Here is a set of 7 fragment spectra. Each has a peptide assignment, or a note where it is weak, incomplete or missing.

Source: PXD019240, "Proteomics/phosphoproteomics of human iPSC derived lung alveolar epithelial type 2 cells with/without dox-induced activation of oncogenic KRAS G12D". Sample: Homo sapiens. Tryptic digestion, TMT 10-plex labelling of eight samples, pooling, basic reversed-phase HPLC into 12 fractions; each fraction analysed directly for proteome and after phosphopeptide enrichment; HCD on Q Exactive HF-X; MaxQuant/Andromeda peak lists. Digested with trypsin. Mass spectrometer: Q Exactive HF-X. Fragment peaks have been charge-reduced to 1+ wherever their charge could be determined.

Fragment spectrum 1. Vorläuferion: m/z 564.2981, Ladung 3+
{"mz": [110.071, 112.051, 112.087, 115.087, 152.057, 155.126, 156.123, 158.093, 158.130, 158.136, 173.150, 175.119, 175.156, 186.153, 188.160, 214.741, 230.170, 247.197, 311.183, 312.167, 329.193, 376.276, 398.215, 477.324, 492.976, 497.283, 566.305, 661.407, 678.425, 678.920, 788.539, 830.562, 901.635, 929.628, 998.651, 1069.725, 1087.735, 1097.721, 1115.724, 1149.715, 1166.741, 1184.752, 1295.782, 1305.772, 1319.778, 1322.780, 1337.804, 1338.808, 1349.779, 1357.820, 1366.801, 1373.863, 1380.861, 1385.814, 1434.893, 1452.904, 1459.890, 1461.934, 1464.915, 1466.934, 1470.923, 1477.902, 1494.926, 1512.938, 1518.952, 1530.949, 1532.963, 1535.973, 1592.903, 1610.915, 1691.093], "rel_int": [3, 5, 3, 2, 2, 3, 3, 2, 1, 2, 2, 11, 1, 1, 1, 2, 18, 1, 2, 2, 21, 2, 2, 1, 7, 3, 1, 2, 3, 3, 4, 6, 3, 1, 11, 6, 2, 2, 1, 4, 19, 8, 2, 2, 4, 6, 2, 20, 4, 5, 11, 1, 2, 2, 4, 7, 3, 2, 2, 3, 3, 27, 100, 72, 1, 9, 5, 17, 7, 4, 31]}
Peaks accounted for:
y1+ 175.119
y3+ 329.193
b3+ 830.562
b4+ 929.628
y1-NH3+ 158.093
y3-H2O+ 311.183
y3-NH3+ 312.167
y4-H3PO4+ 398.215
y5-H3PO4+ 497.283
b5-H3PO4+ 998.651
b6-H3PO4+ 1097.721
a4+ 901.635
imm. R-NH3 112.087
cleaved tag 230.170
Ranking:
* (+229.16)-K(+229.16)SRVS(+79.97)VS(+79.97)PGR, highly likely
Modifications: a TMT 6/10/11-plex tag on the N-terminus, a TMT 6/10/11-plex tag on K1, phosphorylation on S5 and phosphorylation on S7
Calculated mass: 1689.8734 Da
Organism: Homo sapiens
Measured neutral mass: 1689.872 Da

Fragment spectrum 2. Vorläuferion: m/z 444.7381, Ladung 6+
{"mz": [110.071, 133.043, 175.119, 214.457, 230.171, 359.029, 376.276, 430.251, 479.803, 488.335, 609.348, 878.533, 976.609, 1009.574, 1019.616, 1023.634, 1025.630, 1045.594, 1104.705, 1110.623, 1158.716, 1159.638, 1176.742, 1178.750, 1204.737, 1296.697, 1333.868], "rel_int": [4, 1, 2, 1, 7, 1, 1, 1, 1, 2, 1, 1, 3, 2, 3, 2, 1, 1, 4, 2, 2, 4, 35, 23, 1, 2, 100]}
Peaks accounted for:
y1+ 175.119
y5+ 609.348
y7+ 878.533
y8+ 1009.574
y9+ 1110.623
b2+ 430.251
b5+ 1045.594
b6+ 1159.638
b7+ 1296.697
imm. H 110.071
imm. C(cam) 133.043
cleaved tag 230.171
Ranking:
* (+229.16)-AEEK(+229.16)ENHC(+57.02)PTMLRPLSHR, highly likely
Modifications: a TMT 6/10/11-plex tag on the N-terminus, a TMT 6/10/11-plex tag on K4 and carbamidomethylation on C8
Calculated mass: 2662.3838 Da
Organism: Homo sapiens
Measured neutral mass: 2662.385 Da

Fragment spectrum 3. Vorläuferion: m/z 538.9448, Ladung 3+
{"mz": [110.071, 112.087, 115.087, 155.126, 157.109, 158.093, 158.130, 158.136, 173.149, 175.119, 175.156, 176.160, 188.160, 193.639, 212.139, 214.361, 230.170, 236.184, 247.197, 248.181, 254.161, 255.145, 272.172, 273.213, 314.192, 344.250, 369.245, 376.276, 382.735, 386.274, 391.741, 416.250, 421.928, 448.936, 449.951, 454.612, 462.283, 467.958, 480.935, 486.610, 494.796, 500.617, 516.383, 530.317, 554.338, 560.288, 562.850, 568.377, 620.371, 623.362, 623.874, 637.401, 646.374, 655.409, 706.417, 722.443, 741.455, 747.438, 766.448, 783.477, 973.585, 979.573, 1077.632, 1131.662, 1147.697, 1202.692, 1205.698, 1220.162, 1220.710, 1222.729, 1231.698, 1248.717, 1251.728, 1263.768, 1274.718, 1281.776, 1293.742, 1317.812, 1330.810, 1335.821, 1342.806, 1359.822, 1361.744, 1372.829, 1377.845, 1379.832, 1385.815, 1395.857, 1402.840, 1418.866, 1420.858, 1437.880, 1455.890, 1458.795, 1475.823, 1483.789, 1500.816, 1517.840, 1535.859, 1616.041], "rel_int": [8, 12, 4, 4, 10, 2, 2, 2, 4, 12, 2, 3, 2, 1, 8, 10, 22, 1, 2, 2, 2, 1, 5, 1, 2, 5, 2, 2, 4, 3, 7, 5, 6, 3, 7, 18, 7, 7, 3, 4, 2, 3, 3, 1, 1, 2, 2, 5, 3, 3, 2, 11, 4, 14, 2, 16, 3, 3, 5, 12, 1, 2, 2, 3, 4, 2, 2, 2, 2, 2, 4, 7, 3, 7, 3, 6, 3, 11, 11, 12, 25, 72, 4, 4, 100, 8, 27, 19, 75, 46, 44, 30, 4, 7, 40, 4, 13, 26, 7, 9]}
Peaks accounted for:
y1+ 175.119
y2+ 272.172
b1+ 386.274
b1++ 193.639
y1-H2O+ 157.109
y1-NH3+ 158.093
y2-H2O+ 254.161
y2-NH3+ 255.145
y6-H3PO4++ 382.735
b3-H2O+ 568.377
b4-H3PO4+ 655.409
imm. R-NH3 112.087
cleaved tag 230.170
Ranking:
* (+229.16)-RLSS(+79.97)PRT(+79.97)RPR, more likely than not
* (+229.16)-RLS(+79.97)SPRT(+79.97)RPR, less likely
* (+229.16)-RLS(+79.97)S(+79.97)PRTRPR, less likely
The doubt is over which residue is modified.
Organism: Homo sapiens
Measured neutral mass: 1613.813 Da

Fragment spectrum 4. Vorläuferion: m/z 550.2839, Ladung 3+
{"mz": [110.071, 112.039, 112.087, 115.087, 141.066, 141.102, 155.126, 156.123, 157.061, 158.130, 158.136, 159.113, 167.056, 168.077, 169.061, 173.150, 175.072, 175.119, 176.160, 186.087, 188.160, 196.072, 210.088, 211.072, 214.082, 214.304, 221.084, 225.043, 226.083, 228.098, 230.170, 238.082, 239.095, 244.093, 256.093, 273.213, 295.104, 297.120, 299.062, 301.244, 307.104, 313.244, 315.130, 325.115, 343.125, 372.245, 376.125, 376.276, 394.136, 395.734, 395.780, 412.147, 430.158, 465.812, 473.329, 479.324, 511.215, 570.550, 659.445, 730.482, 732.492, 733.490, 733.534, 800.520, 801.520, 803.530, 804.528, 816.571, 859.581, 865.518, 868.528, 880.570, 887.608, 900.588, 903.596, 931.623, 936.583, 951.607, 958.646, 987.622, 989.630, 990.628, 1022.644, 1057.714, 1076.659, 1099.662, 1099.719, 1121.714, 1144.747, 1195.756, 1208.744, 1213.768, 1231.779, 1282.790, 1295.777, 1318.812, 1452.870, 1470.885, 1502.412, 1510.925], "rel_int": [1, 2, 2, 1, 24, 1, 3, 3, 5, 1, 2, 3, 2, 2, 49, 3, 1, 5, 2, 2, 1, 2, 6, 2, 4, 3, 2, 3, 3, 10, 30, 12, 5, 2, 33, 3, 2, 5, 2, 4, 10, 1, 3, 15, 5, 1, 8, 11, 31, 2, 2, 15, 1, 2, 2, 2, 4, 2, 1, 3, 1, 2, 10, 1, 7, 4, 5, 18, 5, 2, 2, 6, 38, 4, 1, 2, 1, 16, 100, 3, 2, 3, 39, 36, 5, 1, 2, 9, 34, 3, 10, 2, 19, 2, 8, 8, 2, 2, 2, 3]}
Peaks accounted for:
y1+ 376.276
y2+ 733.534
y3+ 880.570
y4+ 951.607
y5+ 1022.644
y6+ 1121.714
y7+ 1208.744
y8+ 1295.777
y3-CH4SO+ 816.571
y4-CH4SO+ 887.608
y5-CH4SO+ 958.646
y6-CH4SO+ 1057.714
y7-CH4SO+ 1144.747
y8-CH4SO+ 1231.779
y9-CH4SO+ 1318.812
b2-H3PO4+ 169.061
b3-H3PO4+ 256.093
b4-H3PO4+ 343.125
b5-H3PO4+ 430.158
cleaved tag 230.170
Ranking:
* (+42.01)-S(+79.97)GSSSVAAM(+15.99)K(+229.16)K(+229.16), highly likely
* (+42.01)-SGS(+79.97)SSVAAM(+15.99)K(+229.16)K(+229.16), less likely
The doubt is over which residue is modified.
Modifications: acetylation on the N-terminus, phosphorylation on S1, oxidation on M9, a TMT 6/10/11-plex tag on K10 and a TMT 6/10/11-plex tag on K11
Calculated mass: 1647.8309 Da
Organism: Homo sapiens
Measured neutral mass: 1647.830 Da

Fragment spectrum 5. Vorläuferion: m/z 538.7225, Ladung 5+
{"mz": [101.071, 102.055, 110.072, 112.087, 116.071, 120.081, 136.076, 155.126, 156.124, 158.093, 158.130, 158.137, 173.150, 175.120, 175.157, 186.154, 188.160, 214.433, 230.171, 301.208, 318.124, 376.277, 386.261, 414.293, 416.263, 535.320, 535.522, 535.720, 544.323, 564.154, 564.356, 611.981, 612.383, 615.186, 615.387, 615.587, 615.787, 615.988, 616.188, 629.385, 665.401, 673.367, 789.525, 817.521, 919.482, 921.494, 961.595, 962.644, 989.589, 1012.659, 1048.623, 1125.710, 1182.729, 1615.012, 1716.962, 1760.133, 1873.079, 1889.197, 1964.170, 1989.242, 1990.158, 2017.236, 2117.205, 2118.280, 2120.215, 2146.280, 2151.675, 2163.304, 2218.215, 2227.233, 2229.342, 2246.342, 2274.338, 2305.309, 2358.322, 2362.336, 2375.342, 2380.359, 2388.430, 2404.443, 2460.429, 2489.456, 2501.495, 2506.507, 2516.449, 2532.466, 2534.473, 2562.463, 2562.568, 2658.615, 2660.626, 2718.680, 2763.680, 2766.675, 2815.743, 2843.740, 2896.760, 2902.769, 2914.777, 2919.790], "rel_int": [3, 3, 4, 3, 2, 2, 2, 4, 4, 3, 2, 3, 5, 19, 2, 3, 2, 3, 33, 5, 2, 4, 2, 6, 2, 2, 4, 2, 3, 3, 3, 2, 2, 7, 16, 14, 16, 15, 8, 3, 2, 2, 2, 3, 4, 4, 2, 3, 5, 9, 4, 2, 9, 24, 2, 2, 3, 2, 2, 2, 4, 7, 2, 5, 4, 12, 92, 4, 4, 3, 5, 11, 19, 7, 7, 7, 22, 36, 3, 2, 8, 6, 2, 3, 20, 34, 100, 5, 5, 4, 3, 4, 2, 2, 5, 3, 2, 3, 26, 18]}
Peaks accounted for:
y1+ 175.120
y3+ 416.263
y4+ 544.323
y5+ 673.367
y11+ 1873.079
b3+ 817.521
b7+ 1760.133
b9+ 2017.236
b10+ 2146.280
b11+ 2274.338
y1-NH3+ 158.093
a3+ 789.525
a9+ 1989.242
a10+ 2118.280
a11+ 2246.342
p-NH3^5 535.320
imm. Q 101.071
imm. E 102.055
imm. R-NH3 112.087
cleaved tag 230.171
p-NH3^5 isotope 535.522
p-NH3^5 2nd isotope 535.720
Ranking:
* (+229.16)-TEK(+229.16)PK(+229.16)MK(+229.16)QEEQLQR, highly likely
Modifications: a TMT 6/10/11-plex tag on the N-terminus, a TMT 6/10/11-plex tag on K3, a TMT 6/10/11-plex tag on K5 and a TMT 6/10/11-plex tag on K7
Calculated mass: 2688.5768 Da
Organism: Homo sapiens
Measured neutral mass: 2688.576 Da

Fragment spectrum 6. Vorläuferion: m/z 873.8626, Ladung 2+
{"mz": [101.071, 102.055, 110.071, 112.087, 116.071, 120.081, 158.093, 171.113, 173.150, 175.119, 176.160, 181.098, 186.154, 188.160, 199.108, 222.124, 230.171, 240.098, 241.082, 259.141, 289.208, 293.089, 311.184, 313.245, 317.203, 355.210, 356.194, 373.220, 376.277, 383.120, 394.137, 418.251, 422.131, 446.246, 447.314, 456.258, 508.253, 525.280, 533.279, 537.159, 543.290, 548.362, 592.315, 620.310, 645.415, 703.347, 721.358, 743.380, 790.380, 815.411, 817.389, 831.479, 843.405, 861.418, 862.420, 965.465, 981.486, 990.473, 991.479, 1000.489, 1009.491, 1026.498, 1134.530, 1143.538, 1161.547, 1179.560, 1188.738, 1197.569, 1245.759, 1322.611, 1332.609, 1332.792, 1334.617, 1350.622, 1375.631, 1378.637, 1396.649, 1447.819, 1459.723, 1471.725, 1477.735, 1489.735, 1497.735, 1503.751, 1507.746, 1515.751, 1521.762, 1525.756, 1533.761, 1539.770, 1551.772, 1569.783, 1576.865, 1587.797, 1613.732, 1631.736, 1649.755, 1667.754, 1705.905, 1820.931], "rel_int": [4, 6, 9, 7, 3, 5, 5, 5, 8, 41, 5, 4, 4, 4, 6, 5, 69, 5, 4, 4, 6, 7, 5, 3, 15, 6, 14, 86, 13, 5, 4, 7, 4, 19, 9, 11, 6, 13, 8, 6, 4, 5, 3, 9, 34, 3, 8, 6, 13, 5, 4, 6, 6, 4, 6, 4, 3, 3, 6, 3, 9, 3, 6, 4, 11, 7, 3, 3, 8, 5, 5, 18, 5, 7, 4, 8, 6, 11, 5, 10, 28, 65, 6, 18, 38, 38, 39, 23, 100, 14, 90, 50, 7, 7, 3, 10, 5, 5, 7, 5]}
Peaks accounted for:
y1+ 175.119
y3+ 373.220
b1+ 317.203
b2+ 446.246
b3+ 533.279
b4+ 620.310
b5+ 721.358
y1-NH3+ 158.093
y2-NH3+ 259.141
y3-H2O+ 355.210
y3-NH3+ 356.194
y4-H3PO4+ 456.258
y5-H3PO4+ 543.290
b5-H2O+ 703.347
b6-H3PO4+ 790.380
b7-H3PO4+ 861.418
a1+ 289.208
a2+ 418.251
a4+ 592.315
imm. E 102.055
imm. R-NH3 112.087
imm. F 120.081
cleaved tag 230.171
Ranking:
* (+229.16)-SESSTS(+79.97)AFST(+79.97)PTR, more likely than not
* (+229.16)-SESSTSAFS(+79.97)T(+79.97)PTR, less likely
The doubt is over which residue is modified.
Organism: Homo sapiens
Measured neutral mass: 1745.711 Da

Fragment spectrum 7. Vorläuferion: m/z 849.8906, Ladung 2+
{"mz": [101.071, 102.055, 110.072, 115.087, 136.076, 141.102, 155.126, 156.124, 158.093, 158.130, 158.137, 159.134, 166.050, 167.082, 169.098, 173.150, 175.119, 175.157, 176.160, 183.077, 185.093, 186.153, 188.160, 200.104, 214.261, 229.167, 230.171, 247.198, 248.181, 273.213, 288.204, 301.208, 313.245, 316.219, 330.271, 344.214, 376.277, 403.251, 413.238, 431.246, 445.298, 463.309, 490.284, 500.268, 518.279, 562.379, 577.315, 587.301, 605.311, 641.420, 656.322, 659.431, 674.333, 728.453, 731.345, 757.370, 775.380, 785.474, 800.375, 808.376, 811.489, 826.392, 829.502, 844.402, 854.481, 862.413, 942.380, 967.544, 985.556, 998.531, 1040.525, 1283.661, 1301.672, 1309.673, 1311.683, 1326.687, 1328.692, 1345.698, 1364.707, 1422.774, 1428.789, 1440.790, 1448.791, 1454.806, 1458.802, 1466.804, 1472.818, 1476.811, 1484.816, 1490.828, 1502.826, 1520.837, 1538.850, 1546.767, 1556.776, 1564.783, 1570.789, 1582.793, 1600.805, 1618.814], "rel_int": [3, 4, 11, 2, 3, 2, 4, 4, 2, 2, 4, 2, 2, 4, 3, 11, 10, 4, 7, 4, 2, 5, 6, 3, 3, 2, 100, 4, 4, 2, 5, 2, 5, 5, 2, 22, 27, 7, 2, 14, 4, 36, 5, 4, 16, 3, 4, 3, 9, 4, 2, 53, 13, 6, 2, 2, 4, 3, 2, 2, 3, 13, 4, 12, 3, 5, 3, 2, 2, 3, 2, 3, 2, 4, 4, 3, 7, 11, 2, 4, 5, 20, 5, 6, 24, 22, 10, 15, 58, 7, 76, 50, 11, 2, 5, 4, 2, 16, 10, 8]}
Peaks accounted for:
y1+ 376.277
y2+ 463.309
y3+ 562.379
y4+ 659.431
b1+ 344.214
b2+ 431.246
b3+ 518.279
b4+ 605.311
y2-H2O+ 445.298
y4-H2O+ 641.420
y5-H3PO4+ 728.453
y6-H3PO4+ 829.502
b2-H2O+ 413.238
b3-H2O+ 500.268
b4-H2O+ 587.301
b5-H3PO4+ 674.333
b6-H3PO4+ 775.380
b7-H3PO4+ 942.380
a1+ 316.219
a2+ 403.251
a3+ 490.284
a4+ 577.315
cleaved tag 230.171
Ranking:
* (+229.16)-NSSSS(+79.97)TS(+79.97)PVSK(+229.16), highly likely
Modifications: a TMT 6/10/11-plex tag on the N-terminus, phosphorylation on S5, phosphorylation on S7 and a TMT 6/10/11-plex tag on K11
Calculated mass: 1697.7680 Da
Organism: Homo sapiens
Measured neutral mass: 1697.767 Da